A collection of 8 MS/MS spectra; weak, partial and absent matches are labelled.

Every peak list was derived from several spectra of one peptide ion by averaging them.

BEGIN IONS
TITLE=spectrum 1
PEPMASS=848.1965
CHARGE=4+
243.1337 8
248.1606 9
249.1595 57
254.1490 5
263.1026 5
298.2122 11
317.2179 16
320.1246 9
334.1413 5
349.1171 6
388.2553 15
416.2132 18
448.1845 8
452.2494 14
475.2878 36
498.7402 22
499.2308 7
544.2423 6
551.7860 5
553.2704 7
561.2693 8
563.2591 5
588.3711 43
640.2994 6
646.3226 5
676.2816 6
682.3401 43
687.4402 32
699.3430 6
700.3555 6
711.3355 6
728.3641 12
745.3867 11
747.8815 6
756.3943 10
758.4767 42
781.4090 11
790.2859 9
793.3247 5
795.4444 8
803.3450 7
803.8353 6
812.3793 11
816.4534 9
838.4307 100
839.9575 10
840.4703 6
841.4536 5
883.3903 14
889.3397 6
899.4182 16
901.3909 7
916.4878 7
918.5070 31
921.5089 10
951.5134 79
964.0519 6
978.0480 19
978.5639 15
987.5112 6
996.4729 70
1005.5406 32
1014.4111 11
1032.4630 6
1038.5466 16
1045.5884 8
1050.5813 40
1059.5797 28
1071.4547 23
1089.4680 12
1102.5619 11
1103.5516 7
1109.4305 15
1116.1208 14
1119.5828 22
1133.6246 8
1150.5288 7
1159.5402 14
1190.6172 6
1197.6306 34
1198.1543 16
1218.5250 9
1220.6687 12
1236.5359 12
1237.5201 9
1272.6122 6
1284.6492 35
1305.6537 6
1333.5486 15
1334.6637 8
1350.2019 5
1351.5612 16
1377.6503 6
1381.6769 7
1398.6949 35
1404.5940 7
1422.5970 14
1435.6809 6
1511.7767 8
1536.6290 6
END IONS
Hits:
* YIGSLVADFHRNLLKGGIYLYPSTASHPDGK (0.90)
Formula: C156H237N41O44; Order taken from the database: Y1-I2, G3-H10, R11-G17, P28-K31
Peak assignments: 996.4729: y10 | 249.1595: a2 | 1050.5813: b19-H2O++ | 1197.6306: b21++ | 1059.5797: b19++ | 498.7402: y10++ | 978.0480: b18++ | 416.2132: y4 | 899.4182: y9 | 1038.5466: y29+++ | 978.5639: b18++ M+1 | 1116.1208: b20++ | 1159.5402: y11 | 812.3793: y8 | 921.5089: b17++ | 1334.6637: y24-H2O++ | 1103.5516: b10 | 553.2704: y5 | 640.2994: y6 | 1435.6809: y13 | 1272.6122: y12 | 711.3355: y7 | 334.1413: internal ADF

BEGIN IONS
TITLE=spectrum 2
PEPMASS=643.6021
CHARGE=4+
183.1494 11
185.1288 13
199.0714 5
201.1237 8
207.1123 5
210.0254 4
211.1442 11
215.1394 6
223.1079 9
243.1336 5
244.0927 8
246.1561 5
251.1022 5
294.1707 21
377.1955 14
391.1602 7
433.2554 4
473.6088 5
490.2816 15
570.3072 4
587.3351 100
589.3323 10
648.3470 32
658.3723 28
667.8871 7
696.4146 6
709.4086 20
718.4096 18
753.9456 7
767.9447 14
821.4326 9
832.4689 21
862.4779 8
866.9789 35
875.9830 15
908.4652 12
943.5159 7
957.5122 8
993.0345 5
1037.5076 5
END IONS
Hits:
* YLRPLRDHLVATVESYAPLMAR (0.99)
Formula: C116H187N33O31S; Order taken from the database: Y1-R3, P4-A11, A21-R22
Peak assignments: 587.3351: y5 | 866.9789: b15-H2O++ | 658.3723: y6 | 832.4689: b14++ | 294.1707: y5++ | 709.4086: b12-H2O++ | 718.4096: b12++ | 875.9830: b15++ | 490.2816: y4 | 377.1955: y3 | 767.9447: b13++ | 908.4652: y8 | 183.1494: internal PL-CO | 211.1442: internal PL | 821.4326: y7 | 223.1079: internal SY-CO | 201.1237: internal TV | 957.5122: b16++ | 667.8871: b11++ | 246.1561: y2 | 251.1022: internal SY | 993.0345: b17++ | 1037.5076: y9 | 570.3072: y5-NH3 | 433.2554: b3

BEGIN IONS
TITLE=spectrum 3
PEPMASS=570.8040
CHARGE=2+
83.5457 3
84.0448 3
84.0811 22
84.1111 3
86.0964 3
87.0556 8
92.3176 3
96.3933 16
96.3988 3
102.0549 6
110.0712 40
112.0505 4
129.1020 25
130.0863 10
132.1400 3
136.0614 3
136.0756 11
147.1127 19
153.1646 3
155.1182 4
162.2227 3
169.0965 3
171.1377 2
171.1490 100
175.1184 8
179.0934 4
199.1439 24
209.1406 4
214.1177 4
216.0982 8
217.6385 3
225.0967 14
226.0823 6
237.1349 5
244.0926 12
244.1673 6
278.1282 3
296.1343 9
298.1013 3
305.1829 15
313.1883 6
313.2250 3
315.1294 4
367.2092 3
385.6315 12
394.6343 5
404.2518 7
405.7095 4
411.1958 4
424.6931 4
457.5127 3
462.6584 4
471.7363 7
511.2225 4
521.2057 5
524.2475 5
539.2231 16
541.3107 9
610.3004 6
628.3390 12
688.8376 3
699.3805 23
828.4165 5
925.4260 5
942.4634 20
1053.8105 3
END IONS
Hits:
* VVNQ[Deamidated]ASHVSAK (0.98)
Formula: C48H81N15O17; Order taken from the database: S9-A10
Peak assignments: 171.1490: a2 | 110.0712: Imm-H | 129.1020: y1-H2O | 199.1439: b2 | 699.3805: y7 | 84.0811: Imm-K-NH3 | 942.4634: y9 | 147.1127: y1 | 305.1829: y3 | 225.0967: internal SH | 244.0926: internal NQ[Deamidated] | 628.3390: y6 | 130.0863: y1-NH3 | 541.3107: y5 | 296.1343: internal ASH | 87.0556: Imm-N | 216.0982: internal NQ[Deamidated]-CO | 404.2518: y4 | 471.7363: y9++ | 313.1883: b3 | 828.4165: y8 | 237.1349: internal HV | 925.4260: y9-NH3 | 405.7095: y8-H2O++ | 209.1406: internal HV-CO | 411.1958: internal SHVS | 214.1177: internal VN | 315.1294: internal NQ[Deamidated]A | 278.1282: internal ASH-H2O

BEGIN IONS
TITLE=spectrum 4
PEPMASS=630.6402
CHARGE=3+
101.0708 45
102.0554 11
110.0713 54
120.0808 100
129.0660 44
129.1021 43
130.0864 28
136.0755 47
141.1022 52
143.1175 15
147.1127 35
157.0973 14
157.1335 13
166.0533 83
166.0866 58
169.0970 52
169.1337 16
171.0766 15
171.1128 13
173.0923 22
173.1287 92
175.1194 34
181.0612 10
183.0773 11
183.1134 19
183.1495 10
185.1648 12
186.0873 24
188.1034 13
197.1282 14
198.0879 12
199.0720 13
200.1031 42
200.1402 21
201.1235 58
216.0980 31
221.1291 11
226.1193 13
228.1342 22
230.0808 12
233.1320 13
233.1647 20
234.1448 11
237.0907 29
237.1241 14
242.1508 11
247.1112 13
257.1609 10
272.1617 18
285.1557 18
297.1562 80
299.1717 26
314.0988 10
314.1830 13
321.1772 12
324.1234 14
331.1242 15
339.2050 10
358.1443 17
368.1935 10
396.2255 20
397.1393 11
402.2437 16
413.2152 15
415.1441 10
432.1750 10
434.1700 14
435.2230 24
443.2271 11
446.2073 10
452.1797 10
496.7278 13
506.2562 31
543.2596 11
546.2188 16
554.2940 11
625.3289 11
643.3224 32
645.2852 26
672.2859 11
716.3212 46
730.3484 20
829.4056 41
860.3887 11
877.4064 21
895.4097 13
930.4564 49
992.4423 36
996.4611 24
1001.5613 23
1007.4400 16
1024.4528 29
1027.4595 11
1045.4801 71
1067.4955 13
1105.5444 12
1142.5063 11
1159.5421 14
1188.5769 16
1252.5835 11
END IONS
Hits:
* AGLPAQ[Deamidated]VM[Oxidation]IDFSHANSSK (0.99)
Formula: C81H128N22O28S; Order taken from the database: A1-G2, A5-V7
Peak assignments: 120.0808: Imm-F | 110.0713: Imm-H | 101.0708: a2 | 129.0660: b2 | 129.1021: y1-H2O | 992.4423: y9 | 147.1127: y1 | 643.3224: y6 | 506.2562: y5 | 130.0864: y1-NH3 | 996.4611: b10-NH3 | 435.2230: y4 | 877.4064: y8 | 730.3484: y7 | 1188.5769: y11-CH4SO | 496.7278: y9++ | 1105.5444: y10 | 321.1772: y3 | 242.1508: b3 | 860.3887: y8-NH3 | 234.1448: y2 | 1252.5835: y11 | 339.2050: b4

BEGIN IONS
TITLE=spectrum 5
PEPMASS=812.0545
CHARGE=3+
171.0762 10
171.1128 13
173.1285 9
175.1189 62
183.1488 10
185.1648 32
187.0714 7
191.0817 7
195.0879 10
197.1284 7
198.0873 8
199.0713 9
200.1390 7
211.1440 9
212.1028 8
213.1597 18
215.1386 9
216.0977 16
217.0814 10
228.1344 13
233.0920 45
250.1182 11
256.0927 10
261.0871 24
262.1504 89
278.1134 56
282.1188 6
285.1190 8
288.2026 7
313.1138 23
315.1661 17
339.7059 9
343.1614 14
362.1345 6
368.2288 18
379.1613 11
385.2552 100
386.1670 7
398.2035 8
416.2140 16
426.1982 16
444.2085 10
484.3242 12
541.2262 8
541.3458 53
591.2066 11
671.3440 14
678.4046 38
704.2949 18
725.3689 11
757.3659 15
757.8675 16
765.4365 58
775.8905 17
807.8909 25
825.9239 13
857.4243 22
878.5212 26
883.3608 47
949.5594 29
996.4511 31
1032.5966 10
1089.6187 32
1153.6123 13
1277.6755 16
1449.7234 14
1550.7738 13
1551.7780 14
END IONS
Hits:
* YNTN[Deamidated]GGIVTGDGMGM[Oxidation]ALSHGVPLR (0.95)
* YNTN[Deamidated]GGIVTGDGM[Oxidation]GMALSHGVPLR (0.05)
These differ only in where the modification sits.
Formula: C102H164N30O35S2; Order taken from the database: Y1-N2, N4-I7, G10-D11, G12-M13, G14-M15
Peak assignments (top candidate): 385.2552: y3 | 175.1189: y1 | 765.4365: y7 | 278.1134: b2 | 541.3458: y5 | 678.4046: y6 | 185.1648: internal IV-CO | 1089.6187: y11-CH4SO | 949.5594: y9 | 878.5212: y8 | 807.8909: y16++ | 261.0871: b2-NH3 | 857.4243: y17++ | 368.2288: y3-NH3 | 213.1597: internal IV | 704.2949: b7-NH3 | 775.8905: y16-CH4SO++ | 1277.6755: y13-CH4SO | 216.0977: internal NT | 757.8675: y15++ M+1 | 757.3659: y15++ | 343.1614: internal N[Deamidated]GGI | 1551.7780: y16-CH4SO M+1 | 1449.7234: y15-CH4SO | 671.3440: y13++ | 228.1344: internal GGI | 171.1128: internal GI | 1550.7738: y16-CH4SO | 1153.6123: y11 | 484.3242: y4 | 250.1182: a2 | 591.2066: b6-NH3 | 379.1613: b3 | 725.3689: y15-CH4SO++ | 1032.5966: y10-CH4SO | 183.1488: internal PL-CO | 217.0814: internal TN[Deamidated] | 195.0879: internal HG | 199.0713: internal TN[Deamidated]-H2O | 211.1440: internal PL | 339.7059: y6++ | 198.0873: internal NT-H2O | 197.1284: internal VP | 288.2026: y2 | 362.1345: b3-NH3 | 282.1188: internal SHG

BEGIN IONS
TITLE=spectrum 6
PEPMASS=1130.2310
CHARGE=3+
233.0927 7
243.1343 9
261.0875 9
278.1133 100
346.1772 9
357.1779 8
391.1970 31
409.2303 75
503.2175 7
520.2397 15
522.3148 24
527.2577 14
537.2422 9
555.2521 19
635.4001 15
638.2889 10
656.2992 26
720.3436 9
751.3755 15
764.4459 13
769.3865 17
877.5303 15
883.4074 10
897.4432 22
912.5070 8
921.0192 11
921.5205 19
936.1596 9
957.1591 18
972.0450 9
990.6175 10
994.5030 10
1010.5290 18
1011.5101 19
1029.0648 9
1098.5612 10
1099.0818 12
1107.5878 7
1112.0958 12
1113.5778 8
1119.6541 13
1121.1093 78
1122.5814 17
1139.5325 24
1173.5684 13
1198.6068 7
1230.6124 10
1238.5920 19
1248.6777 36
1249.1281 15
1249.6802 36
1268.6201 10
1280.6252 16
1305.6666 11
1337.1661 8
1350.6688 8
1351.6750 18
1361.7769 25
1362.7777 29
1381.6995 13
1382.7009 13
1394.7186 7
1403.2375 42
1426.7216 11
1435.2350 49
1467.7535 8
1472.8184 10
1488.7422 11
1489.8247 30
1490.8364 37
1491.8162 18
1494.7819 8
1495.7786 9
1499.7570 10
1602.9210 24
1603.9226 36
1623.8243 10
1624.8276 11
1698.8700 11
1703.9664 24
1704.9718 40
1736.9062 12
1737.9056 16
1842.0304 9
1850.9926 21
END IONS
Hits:
* YNIEPVITLSHFEM[Oxidation]PLHLVQQYGSWTNR (0.90)
Formula: C155H230N40O44S; Order taken from the database: Y1-N2, P5-V6, T8-L9, S10-M14, P15-L16, G23-R28
Peak assignments: 278.1133: b2 | 1435.2350: y24++ | 1403.2375: y24-CH4SO++ | 391.1970: b3 | 1139.5325: y9 | 1238.5920: y10 | 1351.6750: y11 | 1280.6252: y21++ | 520.2397: b4 | 1173.5684: y19++ | 1698.8700: y14 | 1488.7422: y12 | 1426.7216: y24-NH3++ | 883.4074: y7 | 1499.7570: y25++ | 720.3436: y6 | 261.0875: b2-NH3 | 1113.5778: b10-NH3 | 1337.1661: y22++ | 1467.7535: y25-CH4SO++ | 357.1779: internal NIE | 503.2175: b4-NH3

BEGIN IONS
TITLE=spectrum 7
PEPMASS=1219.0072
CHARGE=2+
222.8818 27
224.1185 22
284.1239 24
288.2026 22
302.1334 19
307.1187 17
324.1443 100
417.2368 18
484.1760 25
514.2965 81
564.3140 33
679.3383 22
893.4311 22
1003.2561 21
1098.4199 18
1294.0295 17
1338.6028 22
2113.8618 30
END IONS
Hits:
* WHC[Carbamidomethyl]LEEN[Deamidated]EAMQDVDDFELR (0.85)
Formula: C103H149N27O38S2; Order taken from the database: W1-H2, L4-E8, A9-D12, V13-D14, L18-R19
Peak assignments: 324.1443: b2 | 564.3140: y4 | 2113.8618: y17 | 484.1760: b3 | 893.4311: y7 | 679.3383: y5 | 1338.6028: y11 | 288.2026: y2 | 417.2368: y3

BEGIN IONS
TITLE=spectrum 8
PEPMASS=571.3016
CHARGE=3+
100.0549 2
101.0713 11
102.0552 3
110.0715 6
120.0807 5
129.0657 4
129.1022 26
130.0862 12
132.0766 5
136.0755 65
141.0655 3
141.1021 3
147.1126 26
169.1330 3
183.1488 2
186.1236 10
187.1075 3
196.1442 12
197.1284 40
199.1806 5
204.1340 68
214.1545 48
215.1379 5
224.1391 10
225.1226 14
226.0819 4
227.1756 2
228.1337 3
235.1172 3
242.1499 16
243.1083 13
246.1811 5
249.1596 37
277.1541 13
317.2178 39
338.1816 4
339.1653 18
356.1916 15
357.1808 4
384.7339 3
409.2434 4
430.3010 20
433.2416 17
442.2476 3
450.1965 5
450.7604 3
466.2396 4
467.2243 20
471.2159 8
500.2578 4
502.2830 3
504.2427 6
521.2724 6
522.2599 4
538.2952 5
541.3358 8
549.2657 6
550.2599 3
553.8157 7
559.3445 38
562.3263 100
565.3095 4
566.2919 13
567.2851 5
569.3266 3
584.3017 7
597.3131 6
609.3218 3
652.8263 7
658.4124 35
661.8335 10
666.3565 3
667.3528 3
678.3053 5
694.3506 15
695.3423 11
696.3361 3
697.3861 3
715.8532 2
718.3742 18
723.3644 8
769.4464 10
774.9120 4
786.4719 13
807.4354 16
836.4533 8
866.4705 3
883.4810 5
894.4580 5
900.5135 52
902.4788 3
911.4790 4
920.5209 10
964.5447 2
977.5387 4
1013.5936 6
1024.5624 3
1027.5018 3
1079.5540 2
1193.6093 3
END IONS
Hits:
* YLIENN[Deamidated]KINAEYVK (0.65)
* YLIEN[Deamidated]NKINAEYVK (0.30)
These differ only in where the modification sits.
Peak assignments (top candidate): 136.0755: Imm-Y | 249.1596: a2 | 147.1126: y1 | 129.1022: y1-H2O | 718.3742: y12++ | 339.1653: internal IEN-H2O | 277.1541: b2 | 130.0862: y1-NH3 | 661.8335: y11++ | 836.4533: y7 | 723.3644: y6 | 652.8263: y11-H2O++ | 597.3131: y10++ | 538.2952: y4 | 246.1811: y2 | 774.9120: y13++ | 357.1808: internal IEN | 409.2434: y3 | 1193.6093: y10 | 102.0552: Imm-E | 609.3218: y5 | 964.5447: y8

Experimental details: Source species: Escherichia coli. Fragmentation by HCD.